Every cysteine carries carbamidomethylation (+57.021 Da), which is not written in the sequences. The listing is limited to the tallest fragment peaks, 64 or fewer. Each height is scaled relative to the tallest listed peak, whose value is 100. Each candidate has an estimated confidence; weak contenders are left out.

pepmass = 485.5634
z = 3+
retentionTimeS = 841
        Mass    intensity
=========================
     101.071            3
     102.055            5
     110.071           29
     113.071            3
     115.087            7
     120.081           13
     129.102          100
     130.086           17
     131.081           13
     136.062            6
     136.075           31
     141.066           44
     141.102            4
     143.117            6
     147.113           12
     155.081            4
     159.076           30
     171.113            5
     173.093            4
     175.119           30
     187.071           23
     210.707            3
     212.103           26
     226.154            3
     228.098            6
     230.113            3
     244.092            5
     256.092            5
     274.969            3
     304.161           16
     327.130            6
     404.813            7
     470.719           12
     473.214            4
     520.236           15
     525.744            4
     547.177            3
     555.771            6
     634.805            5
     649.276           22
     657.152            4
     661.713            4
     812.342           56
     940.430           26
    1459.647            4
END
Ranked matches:
1) ADGTAVKYESEER | 99%
Mass error: -0.1 ppm | Explained intensity: 53% | Source protein: Thioredoxin domain-containing protein (PTTT1_LOCUS42980, A0A8J9TVJ6) | Residues: 101-113 | Organism: Phaeodactylum tricornutum | Measured neutral mass: 1453.668 Da | Residues whose order the peaks leave open: A1-D2, A5-V6, S10-E11
Peaks accounted for: y1 175.119; y2 304.161; y4 520.236; y5 649.276; y6 812.342; y7 940.430; y7++ 470.719; y9++ 555.771; y11++ 634.805; b2 187.071; b3 244.092; b4-H2O 327.130; a2 159.076; AV-CO internal 143.117; TA-H2O internal 155.081; AV internal 171.113; TA internal 173.093; GTA-H2O internal 212.103; GTA internal 230.113; E immonium 102.055; Y immonium 136.075

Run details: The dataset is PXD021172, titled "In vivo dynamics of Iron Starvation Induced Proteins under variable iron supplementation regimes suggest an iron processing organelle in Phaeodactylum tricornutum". The sample material stems from Phaeodactylum tricornutum. The sample: material: cells. The proteins were cleaved with trypsin. For these measurements the instrument was Q Exactive Plus.